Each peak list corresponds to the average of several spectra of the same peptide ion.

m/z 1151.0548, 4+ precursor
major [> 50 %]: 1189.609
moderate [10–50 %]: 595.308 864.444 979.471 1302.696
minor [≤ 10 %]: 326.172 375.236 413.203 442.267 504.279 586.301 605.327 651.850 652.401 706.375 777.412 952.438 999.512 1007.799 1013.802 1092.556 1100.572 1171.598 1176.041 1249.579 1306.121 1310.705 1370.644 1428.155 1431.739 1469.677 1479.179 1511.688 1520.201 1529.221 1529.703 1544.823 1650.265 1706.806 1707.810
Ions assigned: 326.172 -> int(PLD), 375.236 -> y3, 413.203 -> int(PLDS), 442.267 -> b4, 504.279 -> y4, 586.301 -> y11-H2O^2+, 595.308 -> y11^2+, 605.327 -> y5, 651.850 -> y12^2+, 652.401 -> b6, 706.375 -> y6, 777.412 -> y7, 864.444 -> y8, 952.438 -> b26^3+, 979.471 -> y9, 999.512 -> b9, 1092.556 -> y10, 1100.572 -> b10, 1171.598 -> y11-H2O, 1176.041 -> b22^2+, 1189.609 -> y11, 1249.579 -> b23^2+, 1302.696 -> y12, 1306.121 -> b24^2+, 1310.705 -> b12, 1370.644 -> b25^2+, 1428.155 -> b26^2+, 1431.739 -> y13, 1469.677 -> b27-H2O^2+, 1520.201 -> b28-H2O^2+, 1544.823 -> y14, 1650.265 -> b30^2+, 1706.806 -> b31^2+
Best match: IAKEPISMETPIGDDEDSHLGDFIEDTTLELPLDSATTESLR
Conf.: 99%
Mods: none
Chemical formula: C197H314N48O76S
Calculated monoisotopic mass: 4600.1902 Da
Cleavages seen: 22 of 41
Species: Escherichia coli
Residues the ladder does not order: I1-E4, P5-I6, S7-E9, P11-I12, G13-D22, S40-R42

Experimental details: The material is from Escherichia coli. The method of fragmentation was HCD.